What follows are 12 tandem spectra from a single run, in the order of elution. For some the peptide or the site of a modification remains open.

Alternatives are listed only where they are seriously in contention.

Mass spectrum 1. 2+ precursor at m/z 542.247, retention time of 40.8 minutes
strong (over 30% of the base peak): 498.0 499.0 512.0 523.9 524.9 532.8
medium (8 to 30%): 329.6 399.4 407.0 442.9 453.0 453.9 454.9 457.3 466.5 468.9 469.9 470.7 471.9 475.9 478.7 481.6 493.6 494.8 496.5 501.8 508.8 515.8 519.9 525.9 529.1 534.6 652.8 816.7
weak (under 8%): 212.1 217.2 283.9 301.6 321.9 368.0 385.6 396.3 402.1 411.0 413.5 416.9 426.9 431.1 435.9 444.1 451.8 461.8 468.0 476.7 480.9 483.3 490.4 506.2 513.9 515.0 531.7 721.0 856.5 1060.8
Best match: no confident match
Precursor neutral mass: 1082.479 Da

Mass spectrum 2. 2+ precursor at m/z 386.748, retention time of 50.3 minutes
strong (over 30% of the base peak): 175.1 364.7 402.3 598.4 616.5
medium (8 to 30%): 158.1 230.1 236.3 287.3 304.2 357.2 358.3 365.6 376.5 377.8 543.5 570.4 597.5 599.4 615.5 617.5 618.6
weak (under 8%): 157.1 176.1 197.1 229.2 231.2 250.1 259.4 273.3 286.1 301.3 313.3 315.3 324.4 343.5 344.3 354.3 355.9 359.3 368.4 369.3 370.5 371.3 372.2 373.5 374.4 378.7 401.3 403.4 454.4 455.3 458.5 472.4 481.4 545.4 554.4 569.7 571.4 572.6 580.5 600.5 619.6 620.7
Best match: unassigned
Precursor neutral mass: 771.481 Da

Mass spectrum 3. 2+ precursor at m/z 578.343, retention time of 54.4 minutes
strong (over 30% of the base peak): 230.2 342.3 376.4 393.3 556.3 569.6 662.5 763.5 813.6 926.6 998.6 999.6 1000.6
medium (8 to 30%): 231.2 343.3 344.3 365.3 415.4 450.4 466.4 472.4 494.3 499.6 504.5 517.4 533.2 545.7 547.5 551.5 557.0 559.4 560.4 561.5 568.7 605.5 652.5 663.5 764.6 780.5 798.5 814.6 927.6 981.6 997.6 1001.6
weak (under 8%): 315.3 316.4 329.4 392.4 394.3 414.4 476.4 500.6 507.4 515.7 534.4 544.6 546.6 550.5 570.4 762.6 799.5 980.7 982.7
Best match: none found
Precursor neutral mass: 1154.671 Da

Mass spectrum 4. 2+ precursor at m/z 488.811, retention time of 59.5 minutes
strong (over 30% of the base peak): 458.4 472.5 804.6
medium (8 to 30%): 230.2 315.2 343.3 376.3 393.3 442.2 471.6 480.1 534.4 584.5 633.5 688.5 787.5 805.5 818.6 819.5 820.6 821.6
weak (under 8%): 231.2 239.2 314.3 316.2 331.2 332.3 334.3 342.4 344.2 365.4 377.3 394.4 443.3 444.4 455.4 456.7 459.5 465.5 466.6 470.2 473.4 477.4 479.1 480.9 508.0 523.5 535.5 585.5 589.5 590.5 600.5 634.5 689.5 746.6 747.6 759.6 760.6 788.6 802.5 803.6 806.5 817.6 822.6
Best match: unknown
Precursor neutral mass: 975.607 Da

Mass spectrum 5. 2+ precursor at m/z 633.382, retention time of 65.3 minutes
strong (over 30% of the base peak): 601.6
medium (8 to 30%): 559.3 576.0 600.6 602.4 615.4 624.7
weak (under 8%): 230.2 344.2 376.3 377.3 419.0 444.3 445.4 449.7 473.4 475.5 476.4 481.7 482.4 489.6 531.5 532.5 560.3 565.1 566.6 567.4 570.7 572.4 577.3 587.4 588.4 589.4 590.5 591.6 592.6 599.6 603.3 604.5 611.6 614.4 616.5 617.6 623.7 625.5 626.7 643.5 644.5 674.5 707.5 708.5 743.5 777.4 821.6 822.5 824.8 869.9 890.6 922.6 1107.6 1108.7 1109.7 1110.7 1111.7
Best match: [+229.1629]-NTFANIK[+229.1629], probability 0.80 / something else, probability 0.20
Precursor neutral mass: 1264.749 Da
Peak labels: 376.3 (y1+) | 674.5 (y4+) | 821.6 (y5+) | 890.6 (b6+) | 624.7 (precursor-H2O++)

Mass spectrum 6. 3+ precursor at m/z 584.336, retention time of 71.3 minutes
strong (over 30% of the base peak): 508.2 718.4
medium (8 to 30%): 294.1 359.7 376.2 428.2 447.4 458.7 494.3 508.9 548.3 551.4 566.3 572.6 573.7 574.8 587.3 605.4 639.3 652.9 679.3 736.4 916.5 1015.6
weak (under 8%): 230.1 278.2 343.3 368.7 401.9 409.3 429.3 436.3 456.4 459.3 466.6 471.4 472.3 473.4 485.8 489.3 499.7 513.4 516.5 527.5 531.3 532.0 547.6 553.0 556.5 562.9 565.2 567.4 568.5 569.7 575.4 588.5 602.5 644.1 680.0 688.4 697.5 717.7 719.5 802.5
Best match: [+229.1629]-VVPNYNVMGTAK[+229.1629], probability 0.99
Elemental formula: C73[13C]8H133N17[15N]2O21S; Precursor neutral mass: 1749.986 Da
Peak labels: 376.2 (y1+) | 447.4 (y2+) | 548.3 (y3+) | 605.4 (y4+) | 736.4 (y5+) | 368.7 (y5++) | 428.2 (b2+) | 639.3 (b4+) | 802.5 (b5+) | 916.5 (b6+) | 458.7 (b6++) | 1015.6 (b7+) | 508.2 (b7++) | 602.5 (b9++) | 652.9 (b10++) | 688.4 (b11++) | 531.3 (y3-NH3+) | 587.3 (y4-H2O+) | 718.4 (y5-H2O+) | 679.3 (b11-H2O++) | 588.5 (y4-H2O+ isotope)

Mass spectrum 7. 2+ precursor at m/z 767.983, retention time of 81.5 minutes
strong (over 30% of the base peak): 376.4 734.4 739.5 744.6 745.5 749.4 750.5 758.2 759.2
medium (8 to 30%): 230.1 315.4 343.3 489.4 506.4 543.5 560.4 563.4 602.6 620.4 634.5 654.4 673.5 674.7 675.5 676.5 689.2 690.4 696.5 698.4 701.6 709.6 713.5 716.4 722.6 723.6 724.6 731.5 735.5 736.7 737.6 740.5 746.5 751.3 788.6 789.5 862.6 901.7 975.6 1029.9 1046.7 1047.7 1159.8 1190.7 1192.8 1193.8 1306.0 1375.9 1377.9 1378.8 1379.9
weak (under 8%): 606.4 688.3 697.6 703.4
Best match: unassigned
Precursor neutral mass: 1533.951 Da

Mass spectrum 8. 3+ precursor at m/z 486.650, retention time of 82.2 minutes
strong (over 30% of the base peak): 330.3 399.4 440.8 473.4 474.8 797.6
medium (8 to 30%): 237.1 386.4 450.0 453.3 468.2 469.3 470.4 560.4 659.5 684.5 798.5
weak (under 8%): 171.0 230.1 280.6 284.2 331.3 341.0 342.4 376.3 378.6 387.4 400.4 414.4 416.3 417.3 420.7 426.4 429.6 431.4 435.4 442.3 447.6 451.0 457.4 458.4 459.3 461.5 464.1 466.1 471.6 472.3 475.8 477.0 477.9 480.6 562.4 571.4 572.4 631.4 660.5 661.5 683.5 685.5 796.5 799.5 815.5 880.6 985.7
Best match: [+229.1629]-DLLLLTSPK[+229.1629], probability 0.99
Elemental formula: C62[13C]8H122N12[15N]2O18; Precursor neutral mass: 1456.928 Da
Peak labels: 376.3 (y1+) | 473.4 (y2+) | 237.1 (y2++) | 560.4 (y3+) | 458.4 (b2+) | 571.4 (b3+) | 684.5 (b4+) | 797.6 (b5+) | 399.4 (b5++) | 450.0 (b6++) | 985.7 (b7+) | 440.8 (b6-H2O++) | 685.5 (b4+ isotope) | 798.5 (b5+ isotope)

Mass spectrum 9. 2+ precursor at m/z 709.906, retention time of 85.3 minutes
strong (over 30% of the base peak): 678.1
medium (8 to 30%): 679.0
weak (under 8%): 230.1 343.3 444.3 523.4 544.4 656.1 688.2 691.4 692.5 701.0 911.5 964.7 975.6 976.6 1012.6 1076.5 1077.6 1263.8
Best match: [+229.1629]-ITPGM[+15.9949]LMAALR, probability 0.40 / [+229.1629]-ITPGMLM[+15.9949]AALR, probability 0.20 / something else, probability 0.40
Precursor neutral mass: 1417.797 Da
Peak labels (top candidate): 343.3 (b1+) | 444.3 (b2+) | 523.4 (b3-H2O+)

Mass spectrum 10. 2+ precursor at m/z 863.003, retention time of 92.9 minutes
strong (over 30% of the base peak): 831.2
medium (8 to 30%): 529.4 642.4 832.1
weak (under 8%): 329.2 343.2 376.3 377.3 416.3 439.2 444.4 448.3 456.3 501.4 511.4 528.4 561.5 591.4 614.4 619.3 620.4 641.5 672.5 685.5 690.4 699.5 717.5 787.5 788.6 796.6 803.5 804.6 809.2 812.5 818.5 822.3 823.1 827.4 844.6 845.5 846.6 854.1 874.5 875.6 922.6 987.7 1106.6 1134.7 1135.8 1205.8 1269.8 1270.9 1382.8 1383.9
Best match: [+229.1629]-TLM[+15.9949]FLAIAYPALR, probability 0.90
Elemental formula: C79[13C]4H134N17[15N]O19S; Precursor neutral mass: 1723.991 Da
Peak labels: 619.3 (y5+) | 690.4 (y6+) | 874.5 (y8+) | 1106.6 (b8+) | 416.3 (a2+) | 854.1 (precursor-H2O++) | 875.6 (y8+ isotope)

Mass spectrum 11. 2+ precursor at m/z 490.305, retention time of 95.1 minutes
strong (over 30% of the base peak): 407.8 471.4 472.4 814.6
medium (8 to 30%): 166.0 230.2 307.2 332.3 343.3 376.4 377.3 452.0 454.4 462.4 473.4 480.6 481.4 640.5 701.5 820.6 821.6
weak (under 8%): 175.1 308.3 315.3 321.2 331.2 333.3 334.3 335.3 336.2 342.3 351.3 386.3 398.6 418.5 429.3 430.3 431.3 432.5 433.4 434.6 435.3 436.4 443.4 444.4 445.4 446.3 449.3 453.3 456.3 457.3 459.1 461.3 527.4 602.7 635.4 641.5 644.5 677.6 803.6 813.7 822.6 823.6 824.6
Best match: [+229.1629]-SLTLGLF, probability 0.75 / something else, probability 0.25
Precursor neutral mass: 978.595 Da
Peak labels: 166.0 (y1+) | 336.2 (y3+) | 449.3 (y4+) | 430.3 (b2+) | 644.5 (b4+) | 701.5 (b5+) | 814.6 (b6+)

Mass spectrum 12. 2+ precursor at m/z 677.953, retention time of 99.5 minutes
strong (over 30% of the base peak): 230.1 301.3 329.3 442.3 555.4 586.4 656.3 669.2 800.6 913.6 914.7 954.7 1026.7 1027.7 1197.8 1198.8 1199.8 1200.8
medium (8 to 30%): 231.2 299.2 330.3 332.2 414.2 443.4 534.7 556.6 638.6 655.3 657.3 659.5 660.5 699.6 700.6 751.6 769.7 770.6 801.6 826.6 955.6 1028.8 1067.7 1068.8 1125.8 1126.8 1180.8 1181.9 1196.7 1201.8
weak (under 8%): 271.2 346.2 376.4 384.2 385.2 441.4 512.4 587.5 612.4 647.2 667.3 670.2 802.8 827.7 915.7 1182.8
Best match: [+229.1629]-VLLTLGQLLR, probability 0.99
Elemental formula: C60[13C]4H116N15[15N]O15; Precursor neutral mass: 1353.891 Da
Peak labels: 586.4 (y5+) | 699.6 (y6+) | 800.6 (y7+) | 913.6 (y8+) | 1026.7 (y9+) | 329.3 (b1+) | 442.3 (b2+) | 555.4 (b3+) | 656.3 (b4+) | 769.7 (b5+) | 826.6 (b6+) | 954.7 (b7+) | 1067.7 (b8+) | 1180.8 (b9+) | 271.2 (y2-NH3+) | 384.2 (y3-NH3+) | 512.4 (y4-NH3+) | 638.6 (b4-H2O+) | 751.6 (b5-H2O+) | 301.3 (a1+) | 669.2 (precursor-H2O++) | 443.4 (b2+ isotope) | 556.6 (b3+ isotope) | 587.5 (y5+ isotope) | 657.3 (b4+ isotope) | 700.6 (y6+ isotope) | 770.6 (b5+ isotope) | 801.6 (y7+ isotope) | 827.7 (b6+ isotope) | 914.7 (y8+ isotope) | 955.6 (b7+ isotope) | 1027.7 (y9+ isotope) | 1068.8 (b8+ isotope) | 1181.9 (b9+ isotope)

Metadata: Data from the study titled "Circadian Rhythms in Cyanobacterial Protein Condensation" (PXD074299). The sample comes from Synechococcus elongatus PCC 7942 = FACHB-805. Pellet and supernatant proteins chloroform-methanol extracted, trypsin digested, TMT labelled and fractionated; nano C18 Reprosil column, 180 min ACN gradient, Orbitrap Fusion Lumos DDA top20 HCD. Sample details: strain: PCC 7942; time: dusk; extract: soluble supernatant fraction. Enzymatic digestion was performed using trypsin. The mass spectrometer used was Orbitrap Fusion Lumos, with CID as the fragmentation method. Fragments were measured at unit resolution, so match them within 0.5 m/z.